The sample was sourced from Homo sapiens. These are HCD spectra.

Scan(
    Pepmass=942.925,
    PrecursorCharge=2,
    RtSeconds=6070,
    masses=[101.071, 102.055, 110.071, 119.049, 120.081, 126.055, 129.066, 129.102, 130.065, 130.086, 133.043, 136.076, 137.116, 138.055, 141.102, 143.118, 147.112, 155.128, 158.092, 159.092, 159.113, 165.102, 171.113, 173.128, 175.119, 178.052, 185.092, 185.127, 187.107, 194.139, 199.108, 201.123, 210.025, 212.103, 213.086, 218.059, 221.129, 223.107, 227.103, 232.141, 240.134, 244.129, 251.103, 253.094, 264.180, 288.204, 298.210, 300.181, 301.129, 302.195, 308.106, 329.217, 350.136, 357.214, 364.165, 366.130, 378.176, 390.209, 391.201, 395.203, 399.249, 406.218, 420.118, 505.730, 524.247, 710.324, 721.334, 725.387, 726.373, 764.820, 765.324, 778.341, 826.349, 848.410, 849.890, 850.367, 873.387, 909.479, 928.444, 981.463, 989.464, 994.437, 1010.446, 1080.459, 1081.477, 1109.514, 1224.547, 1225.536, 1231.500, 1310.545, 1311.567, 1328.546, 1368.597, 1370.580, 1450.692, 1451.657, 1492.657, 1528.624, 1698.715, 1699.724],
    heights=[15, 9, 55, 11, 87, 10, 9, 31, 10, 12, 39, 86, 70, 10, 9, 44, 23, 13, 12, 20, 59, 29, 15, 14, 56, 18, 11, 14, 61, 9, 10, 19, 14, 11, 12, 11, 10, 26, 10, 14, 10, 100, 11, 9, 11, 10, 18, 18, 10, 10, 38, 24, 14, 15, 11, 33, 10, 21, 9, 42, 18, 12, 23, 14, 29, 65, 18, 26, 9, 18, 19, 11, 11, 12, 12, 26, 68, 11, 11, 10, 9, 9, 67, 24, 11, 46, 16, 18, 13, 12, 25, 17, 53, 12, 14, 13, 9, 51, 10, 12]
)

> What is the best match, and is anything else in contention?
SVGIC[Carbamidomethyl]GSDVHYWEYGR, very high

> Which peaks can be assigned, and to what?
102.055 -> immonium E, 110.071 -> immonium H, 133.043 -> immonium C(cam), 136.076 -> immonium Y, 143.118 -> GI-CO internal, 158.092 -> y1-NH3, 159.092 -> immonium W, 159.113 -> a2, 171.113 -> GI internal, 175.119 -> y1, 187.107 -> b2, 218.059 -> C[Carbamidomethyl]G internal, 232.141 -> y2, 244.129 -> b3, 301.129 -> HY internal, 329.217 -> a4, 350.136 -> EYG internal, 357.214 -> b4, 378.176 -> y3-NH3, 395.203 -> y3, 420.118 -> C[Carbamidomethyl]GSD internal, 524.247 -> y4, 710.324 -> y5, 764.820 -> y12²⁺, 765.324 -> y12²⁺ isotope, 873.387 -> y6, 994.437 -> b10-H2O, 1010.446 -> y7, 1109.514 -> y8, 1224.547 -> y9, 1311.567 -> y10, 1368.597 -> y11, 1528.624 -> y12, 1698.715 -> y14, 1699.724 -> y14 isotope

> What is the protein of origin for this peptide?
Sorbitol dehydrogenase (SORD, Q00796), residues 41 to 56.

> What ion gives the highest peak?
Ion: b3. m/z: 244.129. Corresponds to the first 3 residues (SVG), charge 1+.

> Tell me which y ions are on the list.
y1, y2, y3, y4, y5, y6, y7, y8, y9, y10, y11, y12 and y14.